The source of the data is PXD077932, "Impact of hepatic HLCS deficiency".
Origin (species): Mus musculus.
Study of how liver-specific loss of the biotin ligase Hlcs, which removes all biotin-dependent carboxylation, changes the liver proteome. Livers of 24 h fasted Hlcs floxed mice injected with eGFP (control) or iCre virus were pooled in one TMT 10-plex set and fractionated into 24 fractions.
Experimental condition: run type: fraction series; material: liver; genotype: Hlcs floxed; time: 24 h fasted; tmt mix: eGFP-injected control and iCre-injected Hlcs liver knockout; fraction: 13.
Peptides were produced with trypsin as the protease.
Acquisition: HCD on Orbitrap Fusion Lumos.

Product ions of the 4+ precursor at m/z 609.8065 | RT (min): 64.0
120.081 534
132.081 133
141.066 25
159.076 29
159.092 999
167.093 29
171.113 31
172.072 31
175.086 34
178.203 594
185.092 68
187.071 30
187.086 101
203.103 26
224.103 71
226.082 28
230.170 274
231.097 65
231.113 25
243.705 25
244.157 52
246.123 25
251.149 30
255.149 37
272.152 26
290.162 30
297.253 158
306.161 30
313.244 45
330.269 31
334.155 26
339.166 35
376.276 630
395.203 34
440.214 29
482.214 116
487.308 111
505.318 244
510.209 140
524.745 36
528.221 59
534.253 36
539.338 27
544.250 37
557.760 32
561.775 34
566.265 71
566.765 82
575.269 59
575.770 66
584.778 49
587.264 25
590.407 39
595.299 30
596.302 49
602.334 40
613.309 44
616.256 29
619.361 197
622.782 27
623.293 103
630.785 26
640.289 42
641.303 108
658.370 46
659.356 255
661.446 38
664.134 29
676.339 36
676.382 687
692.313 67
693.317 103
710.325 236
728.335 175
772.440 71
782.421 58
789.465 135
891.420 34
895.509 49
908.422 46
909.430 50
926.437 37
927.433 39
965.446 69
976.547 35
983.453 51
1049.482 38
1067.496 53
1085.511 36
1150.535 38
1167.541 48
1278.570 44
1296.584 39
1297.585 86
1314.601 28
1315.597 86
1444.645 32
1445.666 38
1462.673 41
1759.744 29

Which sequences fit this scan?
EGFGHLSPTGTTEFWLGNEK(tmt)
Probability correct: 99%
Other candidates: none found

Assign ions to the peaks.
y1 at 376.276, y2 at 505.318, y3 at 619.361, y4 at 676.382, y5 at 789.465, b2 at 187.071, b5 at 528.221, b6 at 641.303, b7 at 728.335, b9 at 926.437, b10 at 983.453, b13 at 1314.601, b17^2 at 909.430, y2-H2O at 487.308, y2-H2O^2 at 244.157, y3-NH3 at 602.334, y4-H2O at 658.370, y4-NH3 at 659.356, y5-NH3 at 772.440, b5-H2O at 510.209, b6-H2O at 623.293, b7-H2O at 710.325, b9-H2O at 908.422, b10-H2O at 965.446, b12-H2O at 1167.541, b13-H2O at 1296.584, a2 at 159.076, a6 at 613.309, internal LG at 171.113, internal GN at 172.072, internal SP at 185.092, internal TT at 203.103, internal TE at 231.097, internal HL at 251.149, internal FW-CO at 306.161, internal FW at 334.155, internal GHLS at 395.203, internal PTGTTE at 587.264, imm. F at 120.081, imm. W at 159.092, cleaved tag at 230.170, b9+i at 927.433

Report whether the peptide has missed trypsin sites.
Missed sites: 0.

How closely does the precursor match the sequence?
The theoretical value, m/z 609.8063, yields a relative error of +0.4 ppm.

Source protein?
Fibrinogen gamma chain (Fgg, Q8VCM7), residues 238 to 257.

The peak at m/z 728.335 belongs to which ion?
m/z 728.335 is b7: the first 7 residues (EGFGHLS), charge 1+.